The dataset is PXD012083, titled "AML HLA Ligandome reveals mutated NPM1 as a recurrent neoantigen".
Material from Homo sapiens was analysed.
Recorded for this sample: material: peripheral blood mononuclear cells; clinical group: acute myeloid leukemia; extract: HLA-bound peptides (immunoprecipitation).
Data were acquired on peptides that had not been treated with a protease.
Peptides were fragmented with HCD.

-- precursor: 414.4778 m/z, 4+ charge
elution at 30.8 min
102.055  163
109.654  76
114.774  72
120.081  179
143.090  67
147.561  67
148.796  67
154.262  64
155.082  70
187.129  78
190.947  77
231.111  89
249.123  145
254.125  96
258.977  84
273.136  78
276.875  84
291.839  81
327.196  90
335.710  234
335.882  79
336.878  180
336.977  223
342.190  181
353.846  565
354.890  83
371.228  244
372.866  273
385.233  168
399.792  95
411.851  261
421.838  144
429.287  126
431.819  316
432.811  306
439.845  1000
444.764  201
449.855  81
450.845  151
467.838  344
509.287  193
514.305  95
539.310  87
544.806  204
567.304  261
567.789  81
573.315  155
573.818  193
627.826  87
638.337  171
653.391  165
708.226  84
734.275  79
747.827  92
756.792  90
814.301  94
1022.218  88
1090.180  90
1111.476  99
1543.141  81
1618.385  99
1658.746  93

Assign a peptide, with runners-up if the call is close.
NRAAPGAEFAPNKRR
Probability correct: 0.99

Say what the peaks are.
[(102.055, "E immonium"), (120.081, "F immonium"), (254.125, "b2-NH3"), (327.196, "y5-NH3++"), (335.710, "y5++"), (342.190, "b3"), (371.228, "y6++"), (444.764, "y7++"), (509.287, "y8++"), (539.310, "a6"), (544.806, "y9++"), (567.304, "b6"), (573.315, "y10++"), (573.818, "y10++ iso1"), (638.337, "b7"), (653.391, "y5-NH3")]